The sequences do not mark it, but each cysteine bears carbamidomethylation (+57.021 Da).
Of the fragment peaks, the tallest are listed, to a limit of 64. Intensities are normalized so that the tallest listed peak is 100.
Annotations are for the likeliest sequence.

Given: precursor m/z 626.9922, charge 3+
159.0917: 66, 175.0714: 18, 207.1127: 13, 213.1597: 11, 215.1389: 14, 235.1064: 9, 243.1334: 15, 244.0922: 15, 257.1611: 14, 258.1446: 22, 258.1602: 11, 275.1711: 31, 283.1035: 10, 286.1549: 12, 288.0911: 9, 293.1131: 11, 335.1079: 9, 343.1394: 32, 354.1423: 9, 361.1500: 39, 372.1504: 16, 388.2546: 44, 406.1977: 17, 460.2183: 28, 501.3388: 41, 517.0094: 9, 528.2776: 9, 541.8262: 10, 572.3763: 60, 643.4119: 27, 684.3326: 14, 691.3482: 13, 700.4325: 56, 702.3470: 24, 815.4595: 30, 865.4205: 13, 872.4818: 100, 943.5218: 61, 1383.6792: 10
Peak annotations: 275.1711 [y2]; 388.2546 [y3]; 501.3388 [y4]; 572.3763 [y5]; 643.4119 [y6]; 700.4325 [y7]; 815.4595 [y8]; 872.4818 [y9]; 943.5218 [y10]; 175.0714 [b2]; 361.1500 [b3]; 460.2183 [b4]; 702.3470 [b6]; 257.1611 [y2-H2O]; 258.1446 [y2-NH3]; 343.1394 [b3-H2O]; 684.3326 [b6-H2O]; 207.1127 [YA-CO internal]; 213.1597 [VL internal]; 215.1389 [LE-CO internal]; 235.1064 [YA internal]; 243.1334 [LE internal]; 244.0922 [AGN(+0.98) internal]; 258.1602 [WV-CO internal]; 286.1549 [WV internal]; 293.1131 [EY internal]; 406.1977 [LEY internal]; 528.2776 [WVLE internal]; 159.0917 [W immonium]
Putative peptide: SSWVLEYAAGN(+0.98)GAALLQK
Match probability: 0.99
PTMs: deamidation on N11; Calculated mass: 1877.9523 Da; Share of listed intensity explained: 89%; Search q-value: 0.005; Observed mass: 1877.955 Da; Order not fixed by the main ion series: L5-E6, Y7-A8, Q17-K18

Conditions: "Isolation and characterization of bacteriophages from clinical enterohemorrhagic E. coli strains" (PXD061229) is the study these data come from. Experimental condition: organism: Escherichia phage; strain: phi315; material: CsCl-purified phage particles; shiga toxin gene: absent. Digestion of the proteins employed trypsin. Spectra were recorded on Orbitrap Fusion Lumos using HCD fragmentation.